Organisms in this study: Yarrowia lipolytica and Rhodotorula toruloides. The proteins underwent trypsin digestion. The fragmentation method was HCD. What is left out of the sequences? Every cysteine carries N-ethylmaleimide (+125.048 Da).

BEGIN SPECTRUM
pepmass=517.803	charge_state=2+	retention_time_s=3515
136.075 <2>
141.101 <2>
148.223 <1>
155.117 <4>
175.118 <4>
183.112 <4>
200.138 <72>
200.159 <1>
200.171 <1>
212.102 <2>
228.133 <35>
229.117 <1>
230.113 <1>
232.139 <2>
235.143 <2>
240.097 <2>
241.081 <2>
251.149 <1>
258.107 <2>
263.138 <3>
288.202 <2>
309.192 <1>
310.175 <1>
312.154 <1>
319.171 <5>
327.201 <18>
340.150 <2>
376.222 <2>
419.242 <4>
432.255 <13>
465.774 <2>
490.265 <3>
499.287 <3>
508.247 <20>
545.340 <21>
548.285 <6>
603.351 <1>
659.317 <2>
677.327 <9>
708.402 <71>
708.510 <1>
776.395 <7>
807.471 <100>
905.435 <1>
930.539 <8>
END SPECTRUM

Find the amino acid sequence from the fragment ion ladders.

The precursor ion at m/z 517.803 carries charge 2+, so its neutral mass is 1033.591 Da.

y ions, from the C-terminus, starting at water plus a proton (19.018):
y1 175.118: +156.100 = R
y2 232.139: +57.021 = G
y3 319.171: +87.032 = S
y4 432.255: +113.084 = L/I
y5 545.340: +113.085 = L/I
y6 708.402: +163.062 = Y
y7 807.471: +99.069 = V
Whole peptide (MH+) minus the last y ion: 227.13 = a gap, perhaps A + R, or L/I + N, or Q + V

The b ions, taken from the N-terminus, build up from a proton (1.007):
b2 228.133: +227.126 = a gap, perhaps A + R, or L/I + N, or Q + V
b3 327.201: +99.068 = V
b4 490.265: +163.064 = Y
b5 603.351: +113.086 = L/I

The steps fix (227.126 Da)VYLLSGR, where a mass stands for residues that they leave open. Any L could be I.

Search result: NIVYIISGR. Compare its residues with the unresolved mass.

The gap of 227.126 is NI, calculated 227.127.
Calculated mass 1033.592 Da; observed 1033.591 Da.

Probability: 0.99
Marked peaks: 136.075 (Imm-Y) | 175.118 (y1) | 200.138 (a2) | 228.133 (b2) | 232.139 (y2) | 235.143 (int(VY-CO)) | 263.138 (int(VY)) | 309.192 (b3-H2O) | 310.175 (b3-NH3) | 319.171 (y3) | 327.201 (b3) | 376.222 (int(IVY)) | 432.255 (y4) | 490.265 (b4) | 545.340 (y5) | 603.351 (b5) | 708.402 (y6) | 807.471 (y7)